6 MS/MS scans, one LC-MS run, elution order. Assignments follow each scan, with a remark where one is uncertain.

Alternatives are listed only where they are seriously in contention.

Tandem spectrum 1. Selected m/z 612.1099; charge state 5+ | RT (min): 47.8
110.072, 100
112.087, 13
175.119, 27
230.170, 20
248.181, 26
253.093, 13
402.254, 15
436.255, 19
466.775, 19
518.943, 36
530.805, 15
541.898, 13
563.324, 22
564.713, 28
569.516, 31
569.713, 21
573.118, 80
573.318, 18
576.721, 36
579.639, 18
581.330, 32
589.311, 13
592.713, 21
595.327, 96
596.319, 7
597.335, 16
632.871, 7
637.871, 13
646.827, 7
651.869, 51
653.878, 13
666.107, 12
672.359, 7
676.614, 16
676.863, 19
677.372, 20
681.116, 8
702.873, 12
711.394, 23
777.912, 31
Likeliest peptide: not identified

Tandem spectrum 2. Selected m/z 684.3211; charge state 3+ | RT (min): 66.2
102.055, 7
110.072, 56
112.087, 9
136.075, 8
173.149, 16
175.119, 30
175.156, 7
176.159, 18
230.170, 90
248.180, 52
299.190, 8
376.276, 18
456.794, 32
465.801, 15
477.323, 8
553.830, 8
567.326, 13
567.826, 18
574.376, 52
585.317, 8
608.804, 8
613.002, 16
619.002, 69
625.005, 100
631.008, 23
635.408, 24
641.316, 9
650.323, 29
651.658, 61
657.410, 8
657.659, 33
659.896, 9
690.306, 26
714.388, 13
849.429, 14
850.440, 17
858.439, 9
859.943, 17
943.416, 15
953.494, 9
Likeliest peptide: unassigned

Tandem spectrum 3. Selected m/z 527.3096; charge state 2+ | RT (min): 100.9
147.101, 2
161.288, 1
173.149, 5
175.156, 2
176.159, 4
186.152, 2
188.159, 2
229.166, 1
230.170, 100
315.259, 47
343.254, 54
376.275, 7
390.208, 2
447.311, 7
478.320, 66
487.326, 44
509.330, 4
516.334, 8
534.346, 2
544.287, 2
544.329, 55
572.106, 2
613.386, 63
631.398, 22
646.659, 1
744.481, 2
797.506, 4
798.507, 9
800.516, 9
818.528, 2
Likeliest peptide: no peptide assigned

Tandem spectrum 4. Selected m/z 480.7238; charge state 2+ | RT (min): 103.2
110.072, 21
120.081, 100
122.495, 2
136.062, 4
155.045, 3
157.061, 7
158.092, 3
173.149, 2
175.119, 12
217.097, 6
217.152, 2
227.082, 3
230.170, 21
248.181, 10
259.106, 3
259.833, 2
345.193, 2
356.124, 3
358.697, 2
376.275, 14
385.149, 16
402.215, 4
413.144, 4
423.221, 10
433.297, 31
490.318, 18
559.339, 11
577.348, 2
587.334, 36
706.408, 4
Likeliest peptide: none found

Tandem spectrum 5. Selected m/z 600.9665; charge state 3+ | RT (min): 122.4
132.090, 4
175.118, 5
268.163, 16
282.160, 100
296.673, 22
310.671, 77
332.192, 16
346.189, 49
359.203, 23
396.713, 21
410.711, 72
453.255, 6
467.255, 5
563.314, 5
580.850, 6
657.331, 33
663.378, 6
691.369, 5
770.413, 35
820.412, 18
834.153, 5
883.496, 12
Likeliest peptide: unidentified

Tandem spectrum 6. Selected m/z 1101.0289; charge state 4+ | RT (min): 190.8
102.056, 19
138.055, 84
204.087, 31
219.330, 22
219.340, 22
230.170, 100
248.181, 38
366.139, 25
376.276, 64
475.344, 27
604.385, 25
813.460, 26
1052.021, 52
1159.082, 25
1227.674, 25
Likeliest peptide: not identified

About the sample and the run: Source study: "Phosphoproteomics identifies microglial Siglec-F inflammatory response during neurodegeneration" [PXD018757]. The material is from Mus musculus. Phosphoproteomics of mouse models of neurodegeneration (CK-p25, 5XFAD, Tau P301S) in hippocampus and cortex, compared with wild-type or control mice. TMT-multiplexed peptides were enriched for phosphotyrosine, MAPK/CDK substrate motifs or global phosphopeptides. Sample conditions: method: TMT labelled, phosphopeptide enrichment, LC-MS/MS. The peptides come from proteins digested with trypsin. Acquired with HCD fragmentation.